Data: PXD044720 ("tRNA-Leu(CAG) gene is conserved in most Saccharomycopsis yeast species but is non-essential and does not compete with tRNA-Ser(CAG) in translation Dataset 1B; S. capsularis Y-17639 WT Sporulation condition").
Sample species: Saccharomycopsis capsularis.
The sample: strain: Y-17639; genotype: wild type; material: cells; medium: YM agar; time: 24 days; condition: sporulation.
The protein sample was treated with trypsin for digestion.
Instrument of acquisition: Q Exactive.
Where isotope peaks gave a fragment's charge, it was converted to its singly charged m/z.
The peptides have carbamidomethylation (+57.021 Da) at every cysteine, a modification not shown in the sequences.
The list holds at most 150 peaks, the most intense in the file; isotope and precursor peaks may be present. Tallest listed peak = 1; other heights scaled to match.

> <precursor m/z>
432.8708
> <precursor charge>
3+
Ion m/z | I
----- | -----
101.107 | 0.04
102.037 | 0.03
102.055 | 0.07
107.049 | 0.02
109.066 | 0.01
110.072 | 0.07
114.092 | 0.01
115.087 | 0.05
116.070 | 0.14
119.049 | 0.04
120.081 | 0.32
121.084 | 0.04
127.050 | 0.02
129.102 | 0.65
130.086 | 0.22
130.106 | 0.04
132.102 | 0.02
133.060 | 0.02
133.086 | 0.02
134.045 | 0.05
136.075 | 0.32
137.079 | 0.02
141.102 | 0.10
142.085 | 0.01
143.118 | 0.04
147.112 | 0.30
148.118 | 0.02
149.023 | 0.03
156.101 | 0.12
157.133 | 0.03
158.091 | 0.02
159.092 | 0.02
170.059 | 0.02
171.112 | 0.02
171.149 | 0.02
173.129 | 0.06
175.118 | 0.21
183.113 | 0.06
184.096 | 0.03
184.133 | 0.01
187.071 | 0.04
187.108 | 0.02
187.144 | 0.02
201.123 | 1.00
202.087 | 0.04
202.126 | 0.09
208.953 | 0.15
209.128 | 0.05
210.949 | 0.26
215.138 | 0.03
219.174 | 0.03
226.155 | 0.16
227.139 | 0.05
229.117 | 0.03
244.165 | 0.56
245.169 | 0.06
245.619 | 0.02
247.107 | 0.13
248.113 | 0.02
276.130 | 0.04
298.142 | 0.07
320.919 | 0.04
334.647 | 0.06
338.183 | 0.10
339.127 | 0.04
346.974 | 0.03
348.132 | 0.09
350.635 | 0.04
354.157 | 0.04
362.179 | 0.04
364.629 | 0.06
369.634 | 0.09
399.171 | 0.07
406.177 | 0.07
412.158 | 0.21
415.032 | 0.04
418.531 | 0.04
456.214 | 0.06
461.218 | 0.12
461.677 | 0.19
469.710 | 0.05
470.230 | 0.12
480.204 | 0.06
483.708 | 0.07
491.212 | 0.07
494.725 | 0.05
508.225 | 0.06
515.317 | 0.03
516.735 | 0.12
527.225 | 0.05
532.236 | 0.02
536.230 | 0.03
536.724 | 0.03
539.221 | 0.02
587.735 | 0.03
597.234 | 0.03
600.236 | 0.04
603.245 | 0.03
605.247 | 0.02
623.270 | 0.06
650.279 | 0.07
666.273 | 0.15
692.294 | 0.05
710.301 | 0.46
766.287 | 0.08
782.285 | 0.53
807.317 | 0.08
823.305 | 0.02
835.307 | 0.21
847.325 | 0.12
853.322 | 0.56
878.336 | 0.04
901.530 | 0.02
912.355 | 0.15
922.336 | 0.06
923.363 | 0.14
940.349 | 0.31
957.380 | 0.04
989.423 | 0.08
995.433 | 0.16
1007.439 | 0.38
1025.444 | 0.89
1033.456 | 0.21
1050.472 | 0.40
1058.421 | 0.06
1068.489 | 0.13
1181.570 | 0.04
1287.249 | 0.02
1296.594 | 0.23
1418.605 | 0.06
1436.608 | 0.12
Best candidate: DIEGLTDATVPK + a calcium ion in place of two protons (+37.947 Da) (site open) 90%
Precursor neutral mass: 1295.591 Da
Annotation: 101.107 Imm-K, 102.055 Imm-E, 129.102 y1-H2O, 130.086 y1-NH3, 130.106 y1-H2O M+1, 147.112 y1, 148.118 y1 M+1, 201.123 a2, 202.126 a2 M+1, 226.155 y2-H2O, 227.139 y2-NH3, 229.117 b2, 244.165 y2, 245.169 y2 M+1, 334.647 y6^2, 461.218 y9-H2O^2, 470.230 y9^2, 515.317 y5, 650.279 y6-H2O, 782.285 b7, 835.307 b8-H2O, 853.322 b8, 1050.472 y10-H2O, 1068.489 y10, 1181.570 y11, 1296.594 p